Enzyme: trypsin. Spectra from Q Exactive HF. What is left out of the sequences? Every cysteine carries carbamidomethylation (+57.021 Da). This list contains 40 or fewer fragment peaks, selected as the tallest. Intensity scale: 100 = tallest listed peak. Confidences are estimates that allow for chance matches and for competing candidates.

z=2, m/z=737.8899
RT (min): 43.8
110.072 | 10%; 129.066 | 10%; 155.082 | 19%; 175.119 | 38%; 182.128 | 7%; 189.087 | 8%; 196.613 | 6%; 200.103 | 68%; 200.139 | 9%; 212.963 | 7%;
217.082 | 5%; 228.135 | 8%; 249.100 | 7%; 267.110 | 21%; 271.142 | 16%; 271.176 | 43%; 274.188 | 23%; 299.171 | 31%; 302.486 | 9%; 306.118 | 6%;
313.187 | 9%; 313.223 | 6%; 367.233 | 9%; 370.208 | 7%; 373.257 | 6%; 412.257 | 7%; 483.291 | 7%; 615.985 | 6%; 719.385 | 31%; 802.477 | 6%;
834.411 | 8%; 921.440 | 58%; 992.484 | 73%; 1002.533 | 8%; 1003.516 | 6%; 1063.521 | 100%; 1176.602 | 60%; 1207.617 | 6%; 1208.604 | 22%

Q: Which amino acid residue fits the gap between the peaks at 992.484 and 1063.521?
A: The gap equals 71.037 and corresponds to alanine (A), which has a residue mass of 71.037.

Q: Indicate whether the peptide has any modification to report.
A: No, none to report.

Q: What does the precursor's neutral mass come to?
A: 1473.765 Da, where the mass equals 2 times (m/z − 1.00728).

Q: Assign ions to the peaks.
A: 175.119: y1 +R; 274.188: y2 +V; 373.257: y3 +V; 719.385: y6 +CSV; 834.411: y7 +D; 921.440: y8 +S; 992.484: y9 +A; 1063.521: y10 +A; 1176.602: y11 +L; 129.066: b2 +AG; 200.103: b3 +A; 299.171: b4 +V; 412.257: b5 +L; 483.291: b6 +A; 271.176: a4; 228.135: GAV internal

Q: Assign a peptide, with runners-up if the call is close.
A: AGAVLAASDCSVVVR
Conf.: 99%

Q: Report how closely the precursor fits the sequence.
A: Calculated m/z: 737.8878; error: +2.9 ppm.

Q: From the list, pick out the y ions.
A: y1, y2, y3, y6, y7, y8, y9, y10 and y11.

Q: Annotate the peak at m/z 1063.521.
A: The peak at m/z 1063.521 comes from y10, that is, the last 10 residues (AASDCSVVVR), charge 1+.